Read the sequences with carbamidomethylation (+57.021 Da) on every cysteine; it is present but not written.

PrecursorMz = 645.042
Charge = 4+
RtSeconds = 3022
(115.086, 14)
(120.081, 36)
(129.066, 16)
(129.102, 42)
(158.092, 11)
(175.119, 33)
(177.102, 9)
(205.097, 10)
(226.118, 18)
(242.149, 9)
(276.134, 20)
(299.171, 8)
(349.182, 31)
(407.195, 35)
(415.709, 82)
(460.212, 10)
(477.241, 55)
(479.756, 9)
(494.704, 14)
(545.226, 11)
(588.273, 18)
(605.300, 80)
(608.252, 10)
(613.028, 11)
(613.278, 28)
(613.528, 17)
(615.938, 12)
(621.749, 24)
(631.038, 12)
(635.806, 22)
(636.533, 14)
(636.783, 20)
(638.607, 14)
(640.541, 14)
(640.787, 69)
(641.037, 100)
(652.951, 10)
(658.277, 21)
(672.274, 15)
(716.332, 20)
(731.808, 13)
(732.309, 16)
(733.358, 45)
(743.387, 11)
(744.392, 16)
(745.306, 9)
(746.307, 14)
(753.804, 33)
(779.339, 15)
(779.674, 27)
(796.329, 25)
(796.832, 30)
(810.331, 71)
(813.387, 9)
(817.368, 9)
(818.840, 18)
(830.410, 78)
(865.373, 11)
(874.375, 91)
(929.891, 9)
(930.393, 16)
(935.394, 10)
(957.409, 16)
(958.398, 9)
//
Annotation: 641.037: parent-NH3++++ 13C; 874.375: b16++; 415.709: y7++; 605.300: y5; 830.410: y7; 640.787: parent-NH3++++; 477.241: y4; 733.358: y6; 120.081: imm(F); 407.195: y7-NH3++; 175.119: y1; 349.182: y3; 613.278: y21++++ 13C; 779.674: y20+++ 13C; 716.332: y6-NH3; 276.134: internal-GFA; 588.273: y5-NH3; 226.118: internal-PQ; 613.528: y21++++ 13C2; 957.409: y16++; 129.066: b2; 779.339: y20+++; 640.541: parent-H2O++++; 638.607: y16+++; 865.373: b16-H2O++; 613.028: y21++++; 743.387: b8-H2O; 158.092: y1-NH3; 205.097: internal-GF; 460.212: y4-NH3; 177.102: internal-GF-CO; 242.149: b3; 479.756: y8++; 813.387: y7-NH3; 299.171: b4
Possible peptides:
- GAIGFAFPGCPETFEKPQQQSSR with a calcium ion in place of two protons (+37.947 Da) (unlocalised), probability 90%

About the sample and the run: Experimental condition: organism: Glycine max; material: soybean protein isolate; extract: alkaline extraction, acid precipitation, soluble at pH 7.2, ultrafiltration 3 kDa. Cleavage enzyme: trypsin. Fragmentation was carried out by HCD, with Orbitrap Exploris 480 as the instrument.